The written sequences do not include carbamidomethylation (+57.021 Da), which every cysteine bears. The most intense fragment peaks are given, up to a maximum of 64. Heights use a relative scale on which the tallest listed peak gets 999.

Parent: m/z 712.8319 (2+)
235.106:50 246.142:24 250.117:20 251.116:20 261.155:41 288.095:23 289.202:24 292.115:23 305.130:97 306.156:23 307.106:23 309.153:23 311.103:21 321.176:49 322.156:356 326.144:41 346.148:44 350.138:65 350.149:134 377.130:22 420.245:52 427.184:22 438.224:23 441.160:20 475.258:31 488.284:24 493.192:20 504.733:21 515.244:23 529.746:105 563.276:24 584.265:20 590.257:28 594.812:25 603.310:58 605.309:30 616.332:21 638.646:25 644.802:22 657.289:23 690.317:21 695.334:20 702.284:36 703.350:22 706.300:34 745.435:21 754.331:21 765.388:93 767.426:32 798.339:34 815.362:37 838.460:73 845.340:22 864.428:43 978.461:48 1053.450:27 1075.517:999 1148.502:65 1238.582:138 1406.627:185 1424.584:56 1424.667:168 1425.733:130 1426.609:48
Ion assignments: 1075.517 y9, 322.156 a2, 1424.667 precursor, 1238.582 y10, 350.149 b2, 529.746 y9-NH3++, 603.310 y5, 978.461 y8, 864.428 y7, 261.155 y2, 326.144 internal PNN, 702.284 internal PNNFDN, 488.284 y4, 657.289 b5-H2O
Top candidate: WYPNNFDNLNK
Match confidence: almost certain, 99%
Next best: none
Mods: none | Formula: C66H89N17O19 | Theoretical neutral mass: 1423.6521 Da | Matched intensity: 54% | Backbone bonds with an ion: 7 of 10 | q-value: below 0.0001 | Species: Saccharomyces cerevisiae | Stretches of unproven order: N5-F6, N8-L9, N10-K11

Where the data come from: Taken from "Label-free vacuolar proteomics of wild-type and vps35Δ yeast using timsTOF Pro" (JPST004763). The sample derives from Saccharomyces cerevisiae. Sample details: strain: BY4741; material: isolated vacuoles; genotype: wild type; time: stationary phase. Protease used: trypsin. Data were collected on timsTOF Pro.